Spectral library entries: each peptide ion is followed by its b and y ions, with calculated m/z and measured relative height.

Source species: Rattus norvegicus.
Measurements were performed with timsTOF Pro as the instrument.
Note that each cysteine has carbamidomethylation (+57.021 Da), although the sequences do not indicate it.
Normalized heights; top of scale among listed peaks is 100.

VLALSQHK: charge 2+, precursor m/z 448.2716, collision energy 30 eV
213.160 17 b2
284.172 38 y2
412.230 17 y3
499.262 76 y4
612.346 91 y5
683.383 100 y6
796.468 22 y7

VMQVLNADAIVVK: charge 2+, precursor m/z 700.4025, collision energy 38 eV
231.116 37 b2
246.181 21 y2
345.250 47 y3
359.175 94 b3
458.243 33 b4
458.334 25 y4
529.371 29 y5
571.327 22 b5
644.398 20 y6
715.435 41 y7
756.407 4 b7
829.478 75 y8
871.434 21 b8
942.471 4 b9
942.562 100 y9
1041.630 52 y10
1055.555 9 b10
1154.624 17 b11
1169.689 21 y11

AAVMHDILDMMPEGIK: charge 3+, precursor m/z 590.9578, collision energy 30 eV
313.142 78 b6^2
403.201 47 y7^2
483.739 77 b9^2
543.314 100 y5
625.276 22 b6
674.354 62 y6
738.360 69 b7
805.395 50 y7
814.896 25 y14^2
851.444 59 b8
920.422 81 y8
966.471 50 b9
1033.506 27 y9
1097.512 37 b10
1228.552 38 b11

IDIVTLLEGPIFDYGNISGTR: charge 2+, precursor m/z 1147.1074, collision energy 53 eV
342.202 100 b3
420.220 62 y4
441.271 33 b4
542.318 41 b5
655.403 17 b6
704.369 89 y7
768.487 33 b7
867.432 33 y8
897.529 43 b8
954.551 42 b9
1129.527 35 y10
1339.664 26 y12
1396.686 13 y13

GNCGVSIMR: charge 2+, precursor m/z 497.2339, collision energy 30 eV
306.159 15 y2
332.102 27 b3
419.243 48 y3
488.192 100 b5
506.276 23 y4
605.344 43 y5
662.365 56 y6
822.396 31 y7

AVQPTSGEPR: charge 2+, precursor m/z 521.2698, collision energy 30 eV
401.214 42 y3
458.236 95 y4
545.268 66 y5
646.315 44 y6
743.368 100 y7
871.427 10 y8

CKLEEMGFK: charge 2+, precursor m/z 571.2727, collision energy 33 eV
289.133 34 b2
294.181 58 y2
351.203 66 y3
402.217 36 b3
482.243 33 y4
531.260 100 b4
611.286 94 y5
660.302 21 b5
740.328 50 y6
791.343 23 b6
848.364 30 b7
853.412 49 y7
981.507 47 y8
995.432 42 b8

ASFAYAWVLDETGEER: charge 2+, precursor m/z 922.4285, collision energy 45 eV
304.162 62 y2
306.145 65 b3
377.182 100 b4
433.204 27 y3
490.226 75 y4
540.245 67 b5
591.273 62 y5
611.282 94 b6
720.316 61 y6
797.362 35 b7
835.343 77 y7
896.430 32 b8
948.427 82 y8
1009.514 8 b9
1047.495 58 y9
1233.575 75 y10
1304.612 48 y11
1467.675 29 y12
1538.712 50 y13

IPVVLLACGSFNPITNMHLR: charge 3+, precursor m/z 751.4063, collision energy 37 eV
288.203 66 y2
310.213 63 b3
409.281 50 b4
425.262 58 y3
442.742 84 y7^2
491.269 67 y8^2
522.365 85 b5
556.302 39 y4
621.824 100 y10^2
635.449 34 b6
670.345 59 y5
706.486 78 b7
771.393 52 y6
773.866 36 y13^2
809.385 44 y14^2
865.927 30 y15^2
866.517 37 b8
884.477 27 y7
922.469 50 y16^2
923.538 16 b9
972.003 47 y17^2
981.530 56 y8
1010.570 25 b10
1039.550 17 b19^2
1070.064 42 y19^2
1095.573 17 y9
1157.639 42 b11
1271.682 19 b12